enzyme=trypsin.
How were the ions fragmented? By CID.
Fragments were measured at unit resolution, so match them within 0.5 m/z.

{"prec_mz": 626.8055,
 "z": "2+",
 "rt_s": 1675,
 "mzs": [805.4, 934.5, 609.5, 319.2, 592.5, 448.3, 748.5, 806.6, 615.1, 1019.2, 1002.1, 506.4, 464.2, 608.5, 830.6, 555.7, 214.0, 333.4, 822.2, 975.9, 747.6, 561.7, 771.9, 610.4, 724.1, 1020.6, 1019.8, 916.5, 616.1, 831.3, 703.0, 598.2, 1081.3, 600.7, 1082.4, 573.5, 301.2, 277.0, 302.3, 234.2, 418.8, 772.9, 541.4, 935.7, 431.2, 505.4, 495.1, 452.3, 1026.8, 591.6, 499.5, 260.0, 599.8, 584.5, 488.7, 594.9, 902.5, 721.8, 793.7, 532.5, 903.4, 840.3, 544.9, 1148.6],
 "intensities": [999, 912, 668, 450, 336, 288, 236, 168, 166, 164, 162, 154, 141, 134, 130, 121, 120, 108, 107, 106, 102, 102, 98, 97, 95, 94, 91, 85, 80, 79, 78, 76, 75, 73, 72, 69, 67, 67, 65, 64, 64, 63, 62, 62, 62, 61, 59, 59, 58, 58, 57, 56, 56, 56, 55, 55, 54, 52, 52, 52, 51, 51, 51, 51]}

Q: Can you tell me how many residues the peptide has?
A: Residue count: 12.

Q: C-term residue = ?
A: Lysine, written K.

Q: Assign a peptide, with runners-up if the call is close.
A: NGFEGGVQMVSK
Certainty: 0.99
Alternatives: none close

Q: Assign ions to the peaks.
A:
  234.2 y2
  333.4 y3
  464.2 y4
  592.5 y5
  748.5 y7
  805.4 y8
  934.5 y9
  541.4 y10²⁺
  319.2 b3
  448.3 b4
  505.4 b5
  916.5 y9-H2O
  301.2 b3-H2O
  431.2 b4-NH3
  902.5 b9-H2O

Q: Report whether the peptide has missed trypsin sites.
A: Count: 0.

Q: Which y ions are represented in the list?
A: y2, y3, y4, y5, y7, y8, y9 and y10.